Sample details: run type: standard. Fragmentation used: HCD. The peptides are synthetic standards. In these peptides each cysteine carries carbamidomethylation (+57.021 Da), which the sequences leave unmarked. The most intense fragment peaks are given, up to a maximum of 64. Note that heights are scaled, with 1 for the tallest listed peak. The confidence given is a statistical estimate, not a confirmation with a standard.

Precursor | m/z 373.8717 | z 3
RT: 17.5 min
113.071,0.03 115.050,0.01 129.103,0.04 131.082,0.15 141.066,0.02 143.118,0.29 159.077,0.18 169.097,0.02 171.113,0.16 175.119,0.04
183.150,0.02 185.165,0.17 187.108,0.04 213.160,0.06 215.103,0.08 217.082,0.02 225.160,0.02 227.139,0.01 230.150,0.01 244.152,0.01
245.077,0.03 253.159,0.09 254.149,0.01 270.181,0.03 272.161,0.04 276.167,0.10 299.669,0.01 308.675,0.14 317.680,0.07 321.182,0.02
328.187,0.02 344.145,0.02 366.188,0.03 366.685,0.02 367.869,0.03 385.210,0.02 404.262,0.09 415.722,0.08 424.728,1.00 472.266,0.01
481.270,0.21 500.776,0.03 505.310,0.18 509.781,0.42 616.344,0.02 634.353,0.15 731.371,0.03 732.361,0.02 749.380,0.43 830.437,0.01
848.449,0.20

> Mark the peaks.
175.119 y1 +R, 276.167 y2 +T, 404.262 y3 +K, 505.310 y4 +T, 253.159 y4(2+), 634.353 y5 +E, 317.680 y5(2+), 749.380 y6 +D, 848.449 y7 +V, 424.728 y7(2+), 481.270 y8(2+) +I, 321.182 y8(3+), 509.781 y9(2+) +G, 159.077 b2 +TG, 272.161 b3 +I, 244.152 y4-18(2+), 616.344 y5-18, 308.675 y5-18(2+), 731.371 y6-18, 366.188 y6-18(2+), 830.437 y7-18, 415.722 y7-18(2+), 472.266 y8-18(2+), 500.776 y9-18(2+), 141.066 b2-18, 254.149 b3-18, 131.082 a2, 367.869 precursor-18(3+), 143.118 internal GI-28, 171.113 internal GI, 185.165 internal IV-28, 187.108 internal VD-28, 213.160 internal IV, 215.103 internal VD, 217.082 internal DE-28, 230.150 internal TK, 245.077 internal DE, 270.181 internal GIV, 328.187 internal IVD, 344.145 internal VDE, 385.210 internal GIVD

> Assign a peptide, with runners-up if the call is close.
TGIVDETKTR
Confidence in the match: 0.99
Alternatives: none found